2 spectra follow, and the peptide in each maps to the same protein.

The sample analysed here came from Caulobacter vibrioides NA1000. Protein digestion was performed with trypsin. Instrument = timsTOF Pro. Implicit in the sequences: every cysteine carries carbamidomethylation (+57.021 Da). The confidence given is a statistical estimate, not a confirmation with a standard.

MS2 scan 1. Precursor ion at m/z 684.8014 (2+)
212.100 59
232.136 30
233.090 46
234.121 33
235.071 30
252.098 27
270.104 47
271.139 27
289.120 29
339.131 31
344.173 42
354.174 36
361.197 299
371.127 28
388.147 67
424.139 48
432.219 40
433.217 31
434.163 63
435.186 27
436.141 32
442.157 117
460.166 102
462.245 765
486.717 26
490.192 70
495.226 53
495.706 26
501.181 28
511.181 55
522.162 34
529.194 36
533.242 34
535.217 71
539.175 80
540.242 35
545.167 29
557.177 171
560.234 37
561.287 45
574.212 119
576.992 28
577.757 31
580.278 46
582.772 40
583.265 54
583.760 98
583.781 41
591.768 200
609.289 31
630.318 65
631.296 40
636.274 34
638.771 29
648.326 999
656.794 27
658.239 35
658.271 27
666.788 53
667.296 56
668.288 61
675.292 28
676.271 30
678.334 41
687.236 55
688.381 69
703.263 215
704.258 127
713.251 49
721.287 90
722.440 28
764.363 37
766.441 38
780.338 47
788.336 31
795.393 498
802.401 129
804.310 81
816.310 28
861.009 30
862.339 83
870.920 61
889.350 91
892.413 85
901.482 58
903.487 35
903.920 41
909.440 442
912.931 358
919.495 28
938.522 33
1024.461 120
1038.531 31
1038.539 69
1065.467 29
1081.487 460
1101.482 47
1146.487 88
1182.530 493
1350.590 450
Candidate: GETGDNFWTWR (firm, 99%)
Assigned peaks: b3-H2O+ = 270.104, y2-NH3+ = 344.173, y2+ = 361.197, int TGDN = 388.147, b5-H2O+ = 442.157, b5+ = 460.166, y3+ = 462.245, b6-NH3+ = 557.177, b6+ = 574.212, y9-H2O++ = 582.772, y9++ = 591.768, y4-H2O+ = 630.318, y4-NH3+ = 631.296, y4+ = 648.326, b7-H2O+ = 703.263, b7-NH3+ = 704.258, b7+ = 721.287, y5+ = 795.393, b8-H2O+ = 889.350, y6-NH3+ = 892.413, y6+ = 909.440, y7+ = 1024.461, y8+ = 1081.487, y9+ = 1182.530

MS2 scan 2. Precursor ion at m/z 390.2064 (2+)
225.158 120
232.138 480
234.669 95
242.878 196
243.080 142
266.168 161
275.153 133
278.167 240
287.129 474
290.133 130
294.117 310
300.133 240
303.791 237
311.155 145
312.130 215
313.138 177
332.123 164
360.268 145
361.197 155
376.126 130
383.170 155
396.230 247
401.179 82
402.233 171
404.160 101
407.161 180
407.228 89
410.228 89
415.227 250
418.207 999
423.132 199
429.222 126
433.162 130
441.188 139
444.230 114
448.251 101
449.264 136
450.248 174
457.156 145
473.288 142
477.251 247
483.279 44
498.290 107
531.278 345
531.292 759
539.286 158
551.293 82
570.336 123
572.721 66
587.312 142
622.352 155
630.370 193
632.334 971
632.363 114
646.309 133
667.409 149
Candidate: FTIADGR (good, 95%)
Assigned peaks: y2+ = 232.138, y4-NH3+ = 401.179, b4-H2O+ = 415.227, y4+ = 418.207, y5+ = 531.292, y6+ = 632.334

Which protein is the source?
N-formimino-L-glutamate deiminase (CCNA_01012, A0A0H3C6Y1).

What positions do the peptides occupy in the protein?
FTIADGR (31-37), GETGDNFWTWR (80-90).

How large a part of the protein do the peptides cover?
Out of 459 residues, 18; that is 4%.